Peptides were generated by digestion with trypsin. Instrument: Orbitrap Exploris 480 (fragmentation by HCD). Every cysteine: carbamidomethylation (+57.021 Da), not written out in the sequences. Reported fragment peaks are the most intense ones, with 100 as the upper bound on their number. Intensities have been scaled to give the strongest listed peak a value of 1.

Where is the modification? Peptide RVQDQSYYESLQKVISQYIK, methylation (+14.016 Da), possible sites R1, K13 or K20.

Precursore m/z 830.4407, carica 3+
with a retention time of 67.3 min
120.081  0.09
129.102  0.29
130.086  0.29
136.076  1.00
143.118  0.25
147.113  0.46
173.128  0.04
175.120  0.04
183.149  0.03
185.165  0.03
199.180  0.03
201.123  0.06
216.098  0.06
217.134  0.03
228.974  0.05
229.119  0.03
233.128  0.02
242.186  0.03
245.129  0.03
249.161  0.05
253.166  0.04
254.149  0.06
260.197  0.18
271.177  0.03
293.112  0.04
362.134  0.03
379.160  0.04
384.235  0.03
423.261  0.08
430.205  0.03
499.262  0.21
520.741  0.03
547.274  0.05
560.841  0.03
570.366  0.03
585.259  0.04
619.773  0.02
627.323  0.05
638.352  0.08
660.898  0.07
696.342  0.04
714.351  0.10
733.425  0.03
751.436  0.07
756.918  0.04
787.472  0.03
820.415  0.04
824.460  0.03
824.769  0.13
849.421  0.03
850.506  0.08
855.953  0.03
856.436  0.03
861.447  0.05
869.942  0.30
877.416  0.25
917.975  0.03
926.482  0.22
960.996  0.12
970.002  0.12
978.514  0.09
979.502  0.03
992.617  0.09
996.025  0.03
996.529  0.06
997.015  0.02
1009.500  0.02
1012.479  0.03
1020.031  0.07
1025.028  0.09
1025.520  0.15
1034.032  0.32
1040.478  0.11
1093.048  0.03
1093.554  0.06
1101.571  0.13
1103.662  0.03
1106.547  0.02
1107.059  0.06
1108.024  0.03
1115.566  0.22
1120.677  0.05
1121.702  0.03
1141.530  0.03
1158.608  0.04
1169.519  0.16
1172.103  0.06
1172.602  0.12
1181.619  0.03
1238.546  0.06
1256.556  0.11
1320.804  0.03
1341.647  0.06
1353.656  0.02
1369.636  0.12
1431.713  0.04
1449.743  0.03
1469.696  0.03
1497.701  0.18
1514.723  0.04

Compatible with y1 at 147.113, b14^2+ at 869.942 and b17^2+ at 1034.032: K13. Not compatible: K20. b4 at 499.262, b7 at 877.416 and b12 at 1497.701 will fit K13 but will not fit R1. K13 carries the modification: RVQDQSYYESLQK(me)VISQYIK.

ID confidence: fairly confident, 90%
Peaks accounted for: {"120.081": "b2-NH3^2+", "129.102": "y1-H2O", "130.086": "y1-NH3", "136.076": "Y immonium", "147.113": "y1", "173.128": "int SL-CO", "201.123": "int SL", "216.098": "int QS", "242.186": "y2-H2O", "260.197": "y2", "271.177": "int QK(me)", "293.112": "int YE", "379.160": "int QSY", "384.235": "b3", "423.261": "y3", "430.205": "b7-H2O^2+", "499.262": "b4", "520.741": "b8^2+", "560.841": "y9^2+", "585.259": "b9^2+", "619.773": "b10-H2O^2+", "627.323": "b5", "638.352": "y5", "660.898": "y11^2+", "696.342": "b6-H2O", "714.351": "b6", "733.425": "y6-H2O", "751.436": "y6", "820.415": "b13^2+", "824.769": "p-NH3^3+", "849.421": "a7", "850.506": "y7", "869.942": "b14^2+", "877.416": "b7", "917.975": "b15-NH3^2+", "926.482": "b15^2+", "960.996": "b16-H2O^2+", "970.002": "b16^2+", "992.617": "y8", "996.025": "y16^2+", "996.529": "y16^2+ isotope", "1012.479": "a8", "1025.028": "b17-H2O^2+", "1025.520": "b17-NH3^2+", "1034.032": "b17^2+", "1040.478": "b8", "1106.547": "b18-H2O^2+", "1107.059": "b18-NH3^2+", "1115.566": "b18^2+", "1120.677": "y9", "1141.530": "a9", "1169.519": "b9", "1172.103": "b19^2+", "1172.602": "b19^2+ isotope", "1238.546": "b10-H2O", "1256.556": "b10", "1320.804": "y11", "1341.647": "a11", "1369.636": "b11", "1469.696": "a12", "1497.701": "b12"}